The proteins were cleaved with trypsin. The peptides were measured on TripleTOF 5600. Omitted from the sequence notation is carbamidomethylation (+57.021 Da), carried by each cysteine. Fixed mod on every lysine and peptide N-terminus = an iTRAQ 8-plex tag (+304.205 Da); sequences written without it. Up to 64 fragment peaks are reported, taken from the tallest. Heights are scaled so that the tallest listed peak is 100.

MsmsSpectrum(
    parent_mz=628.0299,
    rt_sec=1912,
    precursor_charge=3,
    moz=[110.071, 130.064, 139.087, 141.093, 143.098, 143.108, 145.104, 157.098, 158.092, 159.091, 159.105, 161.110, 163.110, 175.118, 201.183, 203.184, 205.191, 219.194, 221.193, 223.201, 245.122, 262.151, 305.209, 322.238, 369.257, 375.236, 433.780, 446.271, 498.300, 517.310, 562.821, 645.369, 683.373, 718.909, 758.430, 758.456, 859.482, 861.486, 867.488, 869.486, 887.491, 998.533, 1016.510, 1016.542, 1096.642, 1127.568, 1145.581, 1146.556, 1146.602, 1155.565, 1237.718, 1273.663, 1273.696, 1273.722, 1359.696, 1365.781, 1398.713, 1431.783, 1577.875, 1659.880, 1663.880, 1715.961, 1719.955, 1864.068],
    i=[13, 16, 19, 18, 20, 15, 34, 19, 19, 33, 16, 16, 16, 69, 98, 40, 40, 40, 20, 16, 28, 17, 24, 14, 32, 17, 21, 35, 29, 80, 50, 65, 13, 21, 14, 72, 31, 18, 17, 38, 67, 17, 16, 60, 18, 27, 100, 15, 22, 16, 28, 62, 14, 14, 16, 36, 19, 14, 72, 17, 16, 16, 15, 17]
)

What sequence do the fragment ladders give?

Precursor m/z 628.0299, charge 3+, neutral mass 1881.068 Da.

y series, read from the C-terminus, beginning at water plus a proton (19.018):
y1 175.118: +156.100 = R
y2 262.151: +87.033 = S
y3 375.236: +113.085 = L/I
y4 446.271: +71.035 = A
y5 517.310: +71.039 = A
y6 645.369: +128.059 = Q
y7 758.456: +113.087 = L/I
y8 887.491: +129.035 = E
y9 1016.542: +129.051 = E
y10 1145.581: +129.039 = E
MH+ - last y ion: 736.49 = K(+304.21) with the terminal +304.21

For the b series, read from the N-terminus and start from a proton (1.007):
b 1237.718: +1236.711 = a gap that this step does not resolve
b 1365.781: +128.063 = Q

The spectrum is assigned to KEEELQAALSR, calculated mass 1881.078 Da. Caveat: nothing in these steps tells L from I.

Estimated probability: 99%
Annotated peaks:
158.092,y1-NH3
175.118,y1
245.122,y2-NH3
262.151,y2
369.257,b1++
375.236,y3
433.780,b2++
446.271,y4
498.300,b3++
517.310,y5
562.821,b4++
645.369,y6
718.909,b7++
758.456,y7
869.486,y8-H2O
887.491,y8
998.533,y9-H2O
1016.542,y9
1127.568,y10-H2O
1145.581,y10
1237.718,b5
1365.781,b6